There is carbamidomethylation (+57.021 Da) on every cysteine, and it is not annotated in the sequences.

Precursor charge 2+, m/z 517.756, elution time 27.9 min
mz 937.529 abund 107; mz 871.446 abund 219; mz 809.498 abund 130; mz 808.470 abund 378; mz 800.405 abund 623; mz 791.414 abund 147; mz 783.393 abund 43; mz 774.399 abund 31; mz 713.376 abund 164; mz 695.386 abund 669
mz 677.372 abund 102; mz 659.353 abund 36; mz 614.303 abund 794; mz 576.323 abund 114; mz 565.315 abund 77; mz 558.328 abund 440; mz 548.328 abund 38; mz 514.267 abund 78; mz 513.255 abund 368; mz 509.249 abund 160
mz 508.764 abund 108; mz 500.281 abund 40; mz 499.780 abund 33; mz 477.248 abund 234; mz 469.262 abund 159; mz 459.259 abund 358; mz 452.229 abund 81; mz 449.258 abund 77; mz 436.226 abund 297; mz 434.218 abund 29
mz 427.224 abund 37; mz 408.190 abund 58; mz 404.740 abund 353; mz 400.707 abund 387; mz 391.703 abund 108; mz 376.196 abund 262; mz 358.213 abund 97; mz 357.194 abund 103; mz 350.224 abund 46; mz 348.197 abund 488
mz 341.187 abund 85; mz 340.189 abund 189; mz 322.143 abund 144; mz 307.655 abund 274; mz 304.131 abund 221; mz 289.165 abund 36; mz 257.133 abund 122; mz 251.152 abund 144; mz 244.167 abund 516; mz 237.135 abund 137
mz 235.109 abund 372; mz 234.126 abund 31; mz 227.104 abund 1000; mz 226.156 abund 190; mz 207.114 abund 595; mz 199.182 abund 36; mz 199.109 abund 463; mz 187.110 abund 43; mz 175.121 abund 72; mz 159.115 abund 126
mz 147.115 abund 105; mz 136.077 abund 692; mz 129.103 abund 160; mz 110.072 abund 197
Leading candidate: YASVTHSNR (confidence 0.99)
Modifications: none | Chemical formula: C43H67N15O15 | Monoisotopic mass: 1033.4941 Da | Explained intensity: 46% | Backbone bonds with an ion: 8 of 8 | Protein match: SLAM family member 6 (SLAMF6, Q96DU3)
Peak identities:
imm(H): 110.072
imm(Y): 136.077
int SV-CO: 159.115
y1: 175.121
int SV: 187.110
a2: 207.114
b2: 235.109
y4^2: 257.133
y2: 289.165
b3-H2O: 304.131
y5^2: 307.655
b3: 322.143
y6^2: 357.194
y3: 376.196
y7-H2O^2: 391.703
y7^2: 400.707
y8-H2O^2: 427.224
y8^2: 436.226
precursor-NH3^2: 509.249
y4: 513.255
y5: 614.303
y6: 713.376
y7-NH3: 783.393
y7: 800.405
y8: 871.446
Apparently also in the isolation window: PEIHVTNPK, charge 2, m/z 517.79; its peaks: y1 147.115, b2 227.104, y2 244.167, b3 340.189, y3 358.213, y4 459.259, b4 477.248, y5 558.328, b6 677.372, y6 695.386, b7 791.414, y7 808.470

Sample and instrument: Species: Homo sapiens. The data were collected using HCD fragmentation.